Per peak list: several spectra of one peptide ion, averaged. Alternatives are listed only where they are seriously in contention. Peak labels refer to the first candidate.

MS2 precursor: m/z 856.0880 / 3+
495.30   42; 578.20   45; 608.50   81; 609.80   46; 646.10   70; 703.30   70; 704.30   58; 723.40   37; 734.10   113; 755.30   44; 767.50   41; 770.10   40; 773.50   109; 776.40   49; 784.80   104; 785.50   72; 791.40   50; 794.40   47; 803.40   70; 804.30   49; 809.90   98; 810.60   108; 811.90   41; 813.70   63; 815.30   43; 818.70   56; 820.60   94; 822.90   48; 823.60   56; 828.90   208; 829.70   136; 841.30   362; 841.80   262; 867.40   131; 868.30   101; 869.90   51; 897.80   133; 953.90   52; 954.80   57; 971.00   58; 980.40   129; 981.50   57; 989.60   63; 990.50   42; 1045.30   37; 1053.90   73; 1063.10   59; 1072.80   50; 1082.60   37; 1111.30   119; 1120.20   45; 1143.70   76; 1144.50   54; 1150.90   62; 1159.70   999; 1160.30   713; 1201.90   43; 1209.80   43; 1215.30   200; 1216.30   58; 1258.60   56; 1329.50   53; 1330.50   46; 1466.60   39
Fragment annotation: y(4) = 495.30 | y(5) +I = 608.50 | y(6) +D = 723.40 | y(7) +S = 810.60 | y(8) +G = 867.40 | y(10) +YI = 1143.70 | y(11) +D = 1258.60 | y(13)(2+) +HA = 734.10 | y(15)(2+) +TL = 841.30 | y(16)(2+) +L = 897.80 | y(18)(2+) +AL = 989.60 | y(19)(2+) +Q = 1053.90 | y(20)(2+) +D = 1111.30 | y(21)(2+) +P = 1159.70 | b(7) = 773.50 | b(10)-H2O = 1082.60 | b(18)(2+) or y(9) = 980.40 | y(10) isotope = 1144.50
What it could be:
1) M[Oxidation]TPDQALLTLHADYIGSDIANYK - 99%
Intensity explained: 42%
Protein's organism: Schizosaccharomyces pombe
Residues whose order the peaks leave open: M1-T2, A6-L7, T9-L10, H11-A12, Y14-I15, A20-K23

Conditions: This one is from Schizosaccharomyces pombe. Fragmentation = CID. Fragments were measured at unit resolution, so match them within 0.5 m/z.